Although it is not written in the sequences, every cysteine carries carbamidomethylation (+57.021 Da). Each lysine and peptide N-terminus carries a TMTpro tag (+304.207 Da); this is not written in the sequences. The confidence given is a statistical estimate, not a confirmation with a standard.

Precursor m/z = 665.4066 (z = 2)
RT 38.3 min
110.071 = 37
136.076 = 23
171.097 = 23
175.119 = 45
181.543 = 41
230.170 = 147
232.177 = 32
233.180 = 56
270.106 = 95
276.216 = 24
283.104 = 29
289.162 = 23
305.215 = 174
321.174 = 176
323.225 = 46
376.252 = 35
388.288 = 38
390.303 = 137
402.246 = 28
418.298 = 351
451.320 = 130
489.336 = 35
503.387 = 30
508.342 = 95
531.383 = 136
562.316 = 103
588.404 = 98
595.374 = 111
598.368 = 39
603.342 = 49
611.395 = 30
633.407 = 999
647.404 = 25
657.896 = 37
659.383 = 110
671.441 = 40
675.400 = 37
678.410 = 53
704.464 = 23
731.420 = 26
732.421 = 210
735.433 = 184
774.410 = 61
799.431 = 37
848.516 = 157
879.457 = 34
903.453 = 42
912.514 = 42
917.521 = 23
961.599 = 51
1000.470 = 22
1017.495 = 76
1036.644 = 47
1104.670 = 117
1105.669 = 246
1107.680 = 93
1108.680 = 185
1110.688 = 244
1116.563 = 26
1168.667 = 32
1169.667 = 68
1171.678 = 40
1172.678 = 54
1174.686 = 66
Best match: LLGM[Oxidation]SGK
Confidence: 0.99
Could also be: none
Precursor error: +0.3 ppm
Share of listed intensity explained: 47%
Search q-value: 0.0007
Protein: Nucleophosmin (Npm1, Q61937)
Location: 135-141
Fragment ions: 305.22 (cleaved tag), 390.30 (a1), 418.30 (b1), 451.32 (y1), 503.39 (a2), 508.34 (y2), 531.38 (b2), 588.40 (b3), 595.37 (y3), 633.41 (precursor-64^2), 671.44 (b4-64), 678.41 (y4-64), 735.43 (b4), 799.43 (y5), 848.52 (y6-64), 912.51 (y6)

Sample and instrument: Biological source: Mus musculus. The study compares seven quantitative proteomics strategies (label-free DDA, BoxCar, DIA, and several TMTpro methods including MS2, SPS-MS3, real-time search and complementary ion quantification) on cerebellum from wild type and Fmr1 knockout mice, a model of Fragile X Syndrome. Four biological replicates per genotype, each pooled from three mice, were prepared. In TMT runs all samples of both genotypes are multiplexed in one run. Recorded for this sample: material: cerebellum; tmt mix: wild type and Fmr1 knockout. Cleaved with trypsin. The fragmentation method was HCD, and the measurements were made on Orbitrap Eclipse.